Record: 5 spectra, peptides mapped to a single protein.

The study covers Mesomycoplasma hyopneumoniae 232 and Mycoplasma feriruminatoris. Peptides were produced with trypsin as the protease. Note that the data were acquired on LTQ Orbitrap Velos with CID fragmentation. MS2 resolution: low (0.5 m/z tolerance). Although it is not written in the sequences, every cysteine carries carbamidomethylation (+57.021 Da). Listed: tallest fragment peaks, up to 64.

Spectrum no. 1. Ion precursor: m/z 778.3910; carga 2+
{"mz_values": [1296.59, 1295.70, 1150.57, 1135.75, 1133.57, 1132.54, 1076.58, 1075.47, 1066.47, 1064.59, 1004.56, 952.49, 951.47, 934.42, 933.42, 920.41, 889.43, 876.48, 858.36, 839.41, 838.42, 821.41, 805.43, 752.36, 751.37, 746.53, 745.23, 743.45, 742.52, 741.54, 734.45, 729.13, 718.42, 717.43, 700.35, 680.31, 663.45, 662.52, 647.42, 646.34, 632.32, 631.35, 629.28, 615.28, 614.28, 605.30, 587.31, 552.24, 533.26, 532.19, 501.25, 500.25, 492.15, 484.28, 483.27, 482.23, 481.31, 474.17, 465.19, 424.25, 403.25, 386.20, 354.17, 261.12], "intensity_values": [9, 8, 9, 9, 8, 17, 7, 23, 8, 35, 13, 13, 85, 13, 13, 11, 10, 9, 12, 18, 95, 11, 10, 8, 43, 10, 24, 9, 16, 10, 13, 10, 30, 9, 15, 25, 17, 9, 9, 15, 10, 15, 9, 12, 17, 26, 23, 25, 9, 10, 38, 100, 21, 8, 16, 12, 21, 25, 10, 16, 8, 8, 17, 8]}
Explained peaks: 261.12 y2; 424.25 y3; 481.31 y4; 552.24 y5; 680.31 y6; 751.37 y7; 838.42 y8; 951.47 y9; 1064.59 y10; 1135.75 y11; 492.15 b5; 605.30 b6; 718.42 b7; 805.43 b8; 876.48 b9; 1004.56 b10; 1075.47 b11; 1132.54 b12; 1295.70 b13; 821.41 y8-NH3; 403.25 b4-H2O; 474.17 b5-H2O; 587.31 b6-H2O; 700.35 b7-H2O; 858.36 b9-H2O; 752.36 y7 iso1; 839.41 y8 iso1; 952.49 y9 iso1; 1076.58 b11 iso1; 1133.57 b12 iso1
Sequence: SADFAILSAQAGYNK [99%]

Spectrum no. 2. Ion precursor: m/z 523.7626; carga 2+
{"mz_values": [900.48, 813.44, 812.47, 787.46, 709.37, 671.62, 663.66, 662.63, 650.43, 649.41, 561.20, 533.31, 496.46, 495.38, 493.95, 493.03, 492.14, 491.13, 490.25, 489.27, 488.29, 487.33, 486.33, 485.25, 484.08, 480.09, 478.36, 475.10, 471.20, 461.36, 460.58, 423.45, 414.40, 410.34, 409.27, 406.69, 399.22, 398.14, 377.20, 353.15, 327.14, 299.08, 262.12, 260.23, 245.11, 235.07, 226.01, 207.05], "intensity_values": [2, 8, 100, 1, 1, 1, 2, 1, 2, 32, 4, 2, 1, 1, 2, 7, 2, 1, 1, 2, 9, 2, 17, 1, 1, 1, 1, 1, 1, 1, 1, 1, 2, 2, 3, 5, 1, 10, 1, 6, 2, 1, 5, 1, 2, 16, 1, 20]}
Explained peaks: 486.33 y4; 649.41 y5; 812.47 y6; 406.69 y6^2; 488.29 y7^2; 235.07 b2; 398.14 b3; 561.20 b4; 207.05 a2; 533.31 a4; 399.22 b3 iso1; 487.33 y4 iso1; 650.43 y5 iso1; 813.44 y6 iso1
Sequence: AYYYPEIK [99%]

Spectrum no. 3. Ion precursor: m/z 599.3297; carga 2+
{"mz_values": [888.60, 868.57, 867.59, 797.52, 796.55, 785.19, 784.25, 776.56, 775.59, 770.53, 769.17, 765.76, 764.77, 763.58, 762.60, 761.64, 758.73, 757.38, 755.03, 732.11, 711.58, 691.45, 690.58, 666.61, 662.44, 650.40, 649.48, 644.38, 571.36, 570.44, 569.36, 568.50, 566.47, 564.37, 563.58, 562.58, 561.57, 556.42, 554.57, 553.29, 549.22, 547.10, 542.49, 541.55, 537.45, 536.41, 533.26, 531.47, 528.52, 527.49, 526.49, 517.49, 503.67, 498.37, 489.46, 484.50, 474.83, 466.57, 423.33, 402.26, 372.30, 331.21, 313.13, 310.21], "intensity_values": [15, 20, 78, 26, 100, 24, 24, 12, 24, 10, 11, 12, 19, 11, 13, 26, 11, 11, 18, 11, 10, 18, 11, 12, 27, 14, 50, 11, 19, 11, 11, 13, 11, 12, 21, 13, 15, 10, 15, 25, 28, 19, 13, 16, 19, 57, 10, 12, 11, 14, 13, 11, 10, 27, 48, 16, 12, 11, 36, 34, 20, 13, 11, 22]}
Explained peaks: 310.21 y2; 423.33 y3; 536.41 y4; 649.48 y5; 796.55 y6; 867.59 y7; 331.21 b3; 402.26 b4; 549.22 b5; 662.44 b6; 888.60 b8; 313.13 b3-H2O; 644.38 b6-H2O; 537.45 y4 iso1; 650.40 y5 iso1; 797.52 y6 iso1; 868.57 y7 iso1
Sequence: DSQAFIILYK [99%]

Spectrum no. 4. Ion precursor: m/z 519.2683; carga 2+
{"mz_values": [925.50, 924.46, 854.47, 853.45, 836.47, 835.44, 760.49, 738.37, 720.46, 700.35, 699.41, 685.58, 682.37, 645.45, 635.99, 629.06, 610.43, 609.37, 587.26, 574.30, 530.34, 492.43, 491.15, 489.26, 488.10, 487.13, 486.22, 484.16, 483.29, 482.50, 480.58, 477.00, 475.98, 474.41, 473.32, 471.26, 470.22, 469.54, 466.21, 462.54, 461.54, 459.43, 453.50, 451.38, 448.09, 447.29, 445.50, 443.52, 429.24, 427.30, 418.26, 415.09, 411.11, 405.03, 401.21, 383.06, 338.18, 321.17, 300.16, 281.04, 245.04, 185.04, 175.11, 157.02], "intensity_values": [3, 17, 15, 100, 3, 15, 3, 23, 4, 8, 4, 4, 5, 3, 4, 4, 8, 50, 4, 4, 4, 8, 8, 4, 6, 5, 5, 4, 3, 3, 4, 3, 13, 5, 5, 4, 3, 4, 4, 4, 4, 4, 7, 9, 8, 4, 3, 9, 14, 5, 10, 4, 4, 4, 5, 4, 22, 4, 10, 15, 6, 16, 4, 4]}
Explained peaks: 175.11 y1; 338.18 y2; 451.38 y3; 609.37 y5; 738.37 y6; 853.45 y7; 924.46 y8; 185.04 b2; 300.16 b3; 429.24 b4; 530.34 b5; 587.26 b6; 700.35 b7; 321.17 y2-NH3; 720.46 y6-H2O; 418.26 y7-H2O^2; 411.11 b4-H2O; 682.37 b7-H2O; 401.21 a4; 835.44 y7-H2O or a8; 610.43 y5 iso1; 854.47 y7 iso1; 925.50 y8 iso1
Sequence: LADETGIYR [99%]

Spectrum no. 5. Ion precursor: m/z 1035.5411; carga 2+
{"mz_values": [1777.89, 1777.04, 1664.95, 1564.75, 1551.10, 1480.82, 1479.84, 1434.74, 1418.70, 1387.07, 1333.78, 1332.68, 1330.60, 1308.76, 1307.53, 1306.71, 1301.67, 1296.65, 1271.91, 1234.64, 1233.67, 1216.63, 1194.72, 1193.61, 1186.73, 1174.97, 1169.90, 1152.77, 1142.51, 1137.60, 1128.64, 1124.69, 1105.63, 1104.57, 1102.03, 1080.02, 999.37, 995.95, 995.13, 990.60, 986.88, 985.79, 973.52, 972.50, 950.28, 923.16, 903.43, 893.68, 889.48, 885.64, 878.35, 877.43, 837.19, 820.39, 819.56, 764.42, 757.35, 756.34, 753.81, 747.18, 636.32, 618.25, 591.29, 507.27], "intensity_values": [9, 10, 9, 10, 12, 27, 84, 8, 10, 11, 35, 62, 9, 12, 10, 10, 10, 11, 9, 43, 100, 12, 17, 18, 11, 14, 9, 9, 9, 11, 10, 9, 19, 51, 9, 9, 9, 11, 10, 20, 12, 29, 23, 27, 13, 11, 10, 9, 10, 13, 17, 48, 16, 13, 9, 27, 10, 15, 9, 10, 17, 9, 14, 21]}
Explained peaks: 507.27 y4; 636.32 y5; 764.42 y6; 877.43 y7; 990.60 y8; 1104.57 y9; 1233.67 y10; 1332.68 y11; 1479.84 y12; 1664.95 y14; 591.29 b5; 1193.61 b10; 1306.71 b11; 1434.74 b12; 1216.63 y10-NH3; 820.39 b7-NH3; 878.35 y7 iso1; 1105.63 y9 iso1; 1194.72 b10 iso1; 1234.64 y10 iso1; 1307.53 b11 iso1; 1333.78 y11 iso1; 1480.82 y12 iso1
Sequence: YIENAFVENILQENVFK [90%]

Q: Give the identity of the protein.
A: P60-like lipoprotein (mhp364, Q600U0, Mesomycoplasma hyopneumoniae).

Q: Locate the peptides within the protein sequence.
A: YIENAFVENILQENVFK (54-70), SADFAILSAQAGYNK (125-139), DSQAFIILYK (142-151), AYYYPEIK (423-430), LADETGIYR (501-509).

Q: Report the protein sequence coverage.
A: That is 59 of 532 residues, so 11%.